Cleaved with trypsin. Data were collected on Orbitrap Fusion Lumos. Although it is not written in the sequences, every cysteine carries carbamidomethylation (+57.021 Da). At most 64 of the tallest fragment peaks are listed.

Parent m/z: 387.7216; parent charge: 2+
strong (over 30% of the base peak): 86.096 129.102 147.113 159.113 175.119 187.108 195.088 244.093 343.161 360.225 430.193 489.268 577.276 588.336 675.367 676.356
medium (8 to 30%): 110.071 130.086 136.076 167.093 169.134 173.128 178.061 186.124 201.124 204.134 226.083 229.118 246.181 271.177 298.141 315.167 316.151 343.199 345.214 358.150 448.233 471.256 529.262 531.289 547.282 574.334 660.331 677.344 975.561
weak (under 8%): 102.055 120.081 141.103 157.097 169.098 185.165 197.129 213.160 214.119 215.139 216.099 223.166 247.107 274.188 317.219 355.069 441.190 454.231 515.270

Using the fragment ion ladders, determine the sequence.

With a charge of 2+, the precursor at m/z 387.7216 amounts to 773.429 Da as a neutral molecule.

y series, C-terminal end first, starting from the mass of water plus a proton (19.018):
y1 147.113: +128.095 = K
y2 246.181: +99.068 = V
y3 360.225: +114.044 = N
y4 489.268: +129.043 = E
y5 588.336: +99.068 = V
y6 675.367: +87.031 = S
Beyond the last y ion, up to the whole peptide (MH+): 99.07 = V

b series, read from the N-terminus, beginning at a proton (1.007):
b2 187.108: +186.101 = possibly S + V (order not shown)
b(n) 529.262: +342.154 = a stretch of undetermined residues
Subtract the last b ion from the whole peptide (MH+, less water): 227.16 = possibly K + V (order not shown)

With a calculated mass of 773.428 Da, VSVENVK is the matched peptide.

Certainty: secure, 99%
Fragment matches: 102.055 is imm E, 129.102 is y1-H2O, 130.086 is y1-NH3, 147.113 is y1, 159.113 is a2, 169.098 is b2-H2O, 187.108 is b2, 246.181 is y2, 298.141 is int. SVE-H2O, 316.151 is int. SVE, 343.161 is int. VEN, 343.199 is y3-NH3, 360.225 is y3, 430.193 is int. SVEN, 471.256 is y4-H2O, 489.268 is y4, 529.262 is b5, 588.336 is y5, 675.367 is y6